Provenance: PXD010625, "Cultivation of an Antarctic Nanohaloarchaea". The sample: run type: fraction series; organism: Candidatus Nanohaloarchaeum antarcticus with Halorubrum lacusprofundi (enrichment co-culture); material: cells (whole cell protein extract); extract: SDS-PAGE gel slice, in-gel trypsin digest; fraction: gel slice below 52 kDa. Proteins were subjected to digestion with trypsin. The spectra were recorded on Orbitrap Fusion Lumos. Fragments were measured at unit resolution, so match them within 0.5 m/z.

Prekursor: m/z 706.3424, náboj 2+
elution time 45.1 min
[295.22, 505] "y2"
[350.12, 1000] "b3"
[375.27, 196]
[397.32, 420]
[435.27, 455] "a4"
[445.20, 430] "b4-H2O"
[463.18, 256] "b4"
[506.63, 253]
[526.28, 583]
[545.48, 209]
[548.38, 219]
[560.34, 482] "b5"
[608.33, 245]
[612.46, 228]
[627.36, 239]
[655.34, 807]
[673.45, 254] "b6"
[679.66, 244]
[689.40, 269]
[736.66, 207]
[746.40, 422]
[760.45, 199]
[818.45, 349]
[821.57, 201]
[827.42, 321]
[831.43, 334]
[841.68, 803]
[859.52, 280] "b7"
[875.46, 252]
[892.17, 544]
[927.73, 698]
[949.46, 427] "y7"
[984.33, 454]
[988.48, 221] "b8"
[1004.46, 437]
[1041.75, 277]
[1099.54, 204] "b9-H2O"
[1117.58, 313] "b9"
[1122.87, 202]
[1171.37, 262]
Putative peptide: YADIPLWEEYL
Confidence: 99%
Monoisotopic mass: 1410.6707 Da
Precursor mass error: -0.3 ppm
Observed mass: 1410.670 Da